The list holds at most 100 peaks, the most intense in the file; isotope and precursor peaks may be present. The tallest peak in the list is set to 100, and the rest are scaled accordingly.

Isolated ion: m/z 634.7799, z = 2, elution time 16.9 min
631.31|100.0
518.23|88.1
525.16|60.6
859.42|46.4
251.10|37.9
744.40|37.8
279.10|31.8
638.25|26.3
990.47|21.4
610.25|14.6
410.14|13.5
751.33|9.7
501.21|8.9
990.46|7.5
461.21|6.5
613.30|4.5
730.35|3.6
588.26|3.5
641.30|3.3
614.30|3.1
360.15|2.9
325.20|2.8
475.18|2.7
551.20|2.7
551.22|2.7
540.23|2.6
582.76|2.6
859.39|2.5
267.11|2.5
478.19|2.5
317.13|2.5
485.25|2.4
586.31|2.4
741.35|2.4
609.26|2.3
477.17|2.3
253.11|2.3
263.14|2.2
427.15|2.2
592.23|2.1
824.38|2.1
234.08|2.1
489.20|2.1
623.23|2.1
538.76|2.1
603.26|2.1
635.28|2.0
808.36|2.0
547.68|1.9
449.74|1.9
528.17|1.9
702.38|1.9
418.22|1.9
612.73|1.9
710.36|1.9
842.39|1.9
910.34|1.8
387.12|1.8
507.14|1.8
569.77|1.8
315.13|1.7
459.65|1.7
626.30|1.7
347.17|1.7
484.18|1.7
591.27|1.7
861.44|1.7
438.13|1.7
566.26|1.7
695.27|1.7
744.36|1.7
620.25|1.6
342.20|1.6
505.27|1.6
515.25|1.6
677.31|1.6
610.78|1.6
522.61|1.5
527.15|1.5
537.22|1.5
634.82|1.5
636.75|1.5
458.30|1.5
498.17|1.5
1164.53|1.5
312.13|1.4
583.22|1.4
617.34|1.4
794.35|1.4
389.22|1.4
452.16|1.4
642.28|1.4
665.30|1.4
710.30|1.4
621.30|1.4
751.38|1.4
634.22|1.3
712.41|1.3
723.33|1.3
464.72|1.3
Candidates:
1. DYMDIIGNGDR | 99%
Modified residues: none; Theoretical neutral mass: 1267.5503 Da; Mass error: -4.0 ppm; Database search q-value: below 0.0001; From protein: Vacuolar basic amino acid transporter VSB1 (VSB1, P53273); Position in protein: 112-122; Order not shown by the fragments: D1-Y2, G9-R11
Interpreted peaks: 251.10 a2; 279.10 b2; 342.20 int DII; 347.17 y3; 410.14 b3; 461.21 y4; 501.21 y5-NH3; 518.23 y5; 525.16 b4; 610.25 a5; 613.30 y6-H2O; 614.30 y6-H2O isotope; 631.31 y6; 638.25 b5; 723.33 a6; 744.40 y7; 751.33 b6; 808.36 b7; 842.39 y8-NH3; 859.42 y8; 990.47 y9

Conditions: The specimen is from Saccharomyces cerevisiae. Conditions of this sample: strain: BY4741; material: isolated vacuoles; genotype: vps35 deletion; time: stationary phase. Enzyme: trypsin. Spectra from timsTOF Pro.